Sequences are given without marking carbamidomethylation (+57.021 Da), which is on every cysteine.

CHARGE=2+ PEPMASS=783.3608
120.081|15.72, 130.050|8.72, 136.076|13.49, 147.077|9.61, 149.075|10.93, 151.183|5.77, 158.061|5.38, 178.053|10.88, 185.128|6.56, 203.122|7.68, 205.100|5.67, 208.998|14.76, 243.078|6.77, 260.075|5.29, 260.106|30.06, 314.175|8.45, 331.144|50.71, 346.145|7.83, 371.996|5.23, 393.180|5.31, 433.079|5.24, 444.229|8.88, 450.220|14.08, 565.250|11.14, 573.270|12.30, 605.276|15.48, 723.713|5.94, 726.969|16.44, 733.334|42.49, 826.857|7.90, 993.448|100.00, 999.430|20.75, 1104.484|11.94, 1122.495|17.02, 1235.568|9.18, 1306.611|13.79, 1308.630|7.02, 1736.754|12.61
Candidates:
#1 MQALEPYPAN[Deamidated]ESSK [high]
Mods: deamidation on N10 | Elemental formula: C67H104N16O25S | Theoretical neutral mass: 1564.7079 Da | Backbone bonds with an ion: 7 of 13 | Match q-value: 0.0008 | From protein: mRNA cap guanine-N(7) methyltransferase (RNMT, O43148)
Peak assignments:
y_9	993.448
b_3	331.144
y_7	733.334
b_2	260.106
y_10	1122.495
y_4	450.220
y_12	1306.611
imm. Y	136.076
b_5	573.270
y_10-H2O	1104.484
y_5	565.250
y_11	1235.568
b_4	444.229
b_2-NH3	243.078
int. AL	185.128

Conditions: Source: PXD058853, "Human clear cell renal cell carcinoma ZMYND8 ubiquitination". The sample comes from Homo sapiens. Conditions of this sample: strain: HEK293T; material: cell lysate immunoprecipitate; genotype: overexpression of tagged ZMYND8, ubiquitin and SPOP. enzyme=trypsin. Measurements were performed with LTQ Orbitrap Elite as the instrument. Fragments with a clear isotope pattern were recalculated as singly charged ions.